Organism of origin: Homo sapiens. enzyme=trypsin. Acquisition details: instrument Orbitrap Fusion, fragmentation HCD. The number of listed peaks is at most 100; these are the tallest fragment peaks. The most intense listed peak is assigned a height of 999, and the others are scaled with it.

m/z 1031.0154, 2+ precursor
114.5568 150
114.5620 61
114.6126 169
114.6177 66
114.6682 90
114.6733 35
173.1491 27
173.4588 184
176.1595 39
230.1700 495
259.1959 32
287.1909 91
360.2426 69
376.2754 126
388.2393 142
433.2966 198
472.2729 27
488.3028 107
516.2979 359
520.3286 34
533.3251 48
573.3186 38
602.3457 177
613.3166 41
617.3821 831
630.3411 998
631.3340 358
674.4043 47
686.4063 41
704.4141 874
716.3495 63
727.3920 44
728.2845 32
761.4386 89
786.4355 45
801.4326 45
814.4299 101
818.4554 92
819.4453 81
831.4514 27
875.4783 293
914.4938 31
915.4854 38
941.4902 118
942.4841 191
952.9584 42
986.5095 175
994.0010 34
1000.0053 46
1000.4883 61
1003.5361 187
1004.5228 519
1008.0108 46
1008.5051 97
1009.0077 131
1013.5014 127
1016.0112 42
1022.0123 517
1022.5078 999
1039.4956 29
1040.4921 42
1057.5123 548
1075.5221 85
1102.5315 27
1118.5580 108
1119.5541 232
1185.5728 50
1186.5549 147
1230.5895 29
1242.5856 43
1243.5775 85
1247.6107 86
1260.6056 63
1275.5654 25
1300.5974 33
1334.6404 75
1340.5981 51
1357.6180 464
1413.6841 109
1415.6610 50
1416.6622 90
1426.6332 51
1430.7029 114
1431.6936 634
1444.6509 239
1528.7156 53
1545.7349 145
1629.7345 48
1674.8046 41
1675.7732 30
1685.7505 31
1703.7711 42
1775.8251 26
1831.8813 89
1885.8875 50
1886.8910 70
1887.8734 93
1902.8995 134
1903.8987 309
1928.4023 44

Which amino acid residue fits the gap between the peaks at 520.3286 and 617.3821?
The gap amounts to 97.0535; the matching residue is proline (P) at residue mass 97.0528.

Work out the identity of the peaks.
y1 (376.2754), y2 (433.2966), y3 (520.3286), y4 (617.3821), y5 (704.4141), y6 (818.4554), y7 (875.4783), y8 (1004.5228), y9 (1119.5541), y10 (1247.6107), y11 (1334.6404), y12 (1431.6936), y12++ (716.3495), y13 (1545.7349), b1 (287.1909), b2 (388.2393), b3 (516.2979), b4 (630.3411), b5 (727.3920), b6 (814.4299), b7 (942.4841), b8 (1057.5123), b9 (1186.5549), b10 (1243.5775), b11 (1357.6180), b12 (1444.6509), b15 (1685.7505), y5-H2O (686.4063), y6-NH3 (801.4326), y8-H2O (986.5095), y9-NH3 (1102.5315), y10-NH3 (1230.5895), y12-H2O (1413.6841), y13-NH3 (1528.7156), b4-NH3 (613.3166), b8-H2O (1039.4956), b8-NH3 (1040.4921), b11-NH3 (1340.5981), b12-H2O (1426.6332), a1 (259.1959), a2 (360.2426), a3 (488.3028), a4 (602.3457), a6 (786.4355), a7 (914.4938), a12 (1416.6622), precursor-H2O++ (1022.0123), precursor-NH3++ (1022.5078), tag ion (230.1700)

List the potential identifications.
(+229.16)-GTQNPSQDQ(+0.98)GNSPSGK(+229.16) [95%]

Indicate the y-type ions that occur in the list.
y1, y2, y3, y4, y5, y6, y7, y8, y9, y10, y11, y12 and y13.

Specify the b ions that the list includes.
b1, b2, b3, b4, b5, b6, b7, b8, b9, b10, b11, b12 and b15.

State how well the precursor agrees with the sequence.
The error is -0.7 ppm relative to the theoretical m/z of 1031.0161.

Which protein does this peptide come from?
Semenogelin-2 (SEMG2, Q02383), residues 138 to 153; it is shared, with other genes numbering 1.